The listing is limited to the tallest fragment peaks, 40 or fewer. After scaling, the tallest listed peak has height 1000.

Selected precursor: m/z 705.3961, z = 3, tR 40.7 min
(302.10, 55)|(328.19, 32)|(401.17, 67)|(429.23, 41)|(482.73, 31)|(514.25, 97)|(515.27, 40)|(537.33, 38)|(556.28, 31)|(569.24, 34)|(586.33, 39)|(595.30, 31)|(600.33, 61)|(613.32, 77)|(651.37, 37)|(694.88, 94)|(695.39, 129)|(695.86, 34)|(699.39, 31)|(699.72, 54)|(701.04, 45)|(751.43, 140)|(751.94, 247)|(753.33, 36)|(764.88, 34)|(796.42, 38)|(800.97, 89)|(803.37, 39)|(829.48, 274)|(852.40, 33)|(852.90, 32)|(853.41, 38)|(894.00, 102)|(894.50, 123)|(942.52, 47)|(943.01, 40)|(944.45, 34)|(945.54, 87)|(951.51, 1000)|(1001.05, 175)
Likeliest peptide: LVDEGVISLDKPLQSYLPK
How sure: 99%
Mods: none; Calculated mass: 2113.1671 Da; Error: -0.3 ppm; Cleavages seen: 9 of 18; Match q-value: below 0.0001; Stretches of unproven order: L9-K11, P12-K19
Peaks accounted for:
951.51  y17^2
829.48  y15^2
751.94  y13^2 M+1
1001.05  y18^2
751.43  y13^2
695.39  y12^2 M+1
894.50  y16^2 M+1
894.00  y16^2
514.25  b5
694.88  y12^2
800.97  y14^2
945.54  y8
613.32  b6
401.17  int(VDEG)
302.10  int(DEG)
699.72  precursor-17^3
429.23  int(ISLD)
943.01  y17-17^2
651.37  y11^2
328.19  b3
699.39  precursor-18^3
595.30  b6-18

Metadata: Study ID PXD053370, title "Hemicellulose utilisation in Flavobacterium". In terms of species, the sample is from Flavobacterium sp. F52. Experimental condition: strain: DSM2064 (UW101); material: whole cells; medium: minimal A medium with xyloglucan. Cleaved with trypsin. Instrument: Orbitrap Fusion.